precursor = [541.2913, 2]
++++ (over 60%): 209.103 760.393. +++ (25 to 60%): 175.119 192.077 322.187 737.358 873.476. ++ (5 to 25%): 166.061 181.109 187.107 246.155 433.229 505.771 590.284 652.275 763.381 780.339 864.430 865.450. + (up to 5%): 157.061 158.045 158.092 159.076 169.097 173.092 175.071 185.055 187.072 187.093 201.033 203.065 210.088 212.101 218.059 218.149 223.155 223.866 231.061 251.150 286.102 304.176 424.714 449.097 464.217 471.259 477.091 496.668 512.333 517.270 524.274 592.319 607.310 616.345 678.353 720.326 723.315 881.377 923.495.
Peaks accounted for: 175.119 y1 | 517.270 y5 | 616.345 y6 | 760.393 y8 | 873.476 y9 | 505.771 y10 2+ | 209.103 b2 | 322.187 b3 | 158.092 y1-NH3 | 304.176 b3-H2O | 181.109 a2 | 159.076 int(AD-CO) | 169.097 int(SV-H2O) | 187.072 int(AD) | 187.107 int(SV) | 223.155 int(HL-CO) | 251.150 int(HL)
Rank 1: AHLGSVGVADR (0.99)
Modifications: none; Chemical formula: C45H76N16O15; Calculated mass: 1080.5676 Da; Matched intensity: 59%; Cleavages seen: 6 of 10; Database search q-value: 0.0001
Apparently also in the isolation window: DSTGAGMMDAK, charge 2, m/z 542.23; its peaks: 203.065 b2 | 218.149 y2 | 464.217 y4 | 652.275 y6 | 723.315 y7 | 780.339 y8

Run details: Organisms in this study: Alteromonas macleodii and Ruegeria pomeroyi DSS-3. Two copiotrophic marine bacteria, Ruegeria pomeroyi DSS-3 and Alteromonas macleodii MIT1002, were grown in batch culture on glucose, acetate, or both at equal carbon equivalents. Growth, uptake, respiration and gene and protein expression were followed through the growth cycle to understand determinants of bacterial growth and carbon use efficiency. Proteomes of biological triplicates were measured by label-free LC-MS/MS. Conditions of this sample: strain: DSS-3; material: cells; medium: acetate. Digestion: trypsin. Instrument of acquisition: Orbitrap Fusion.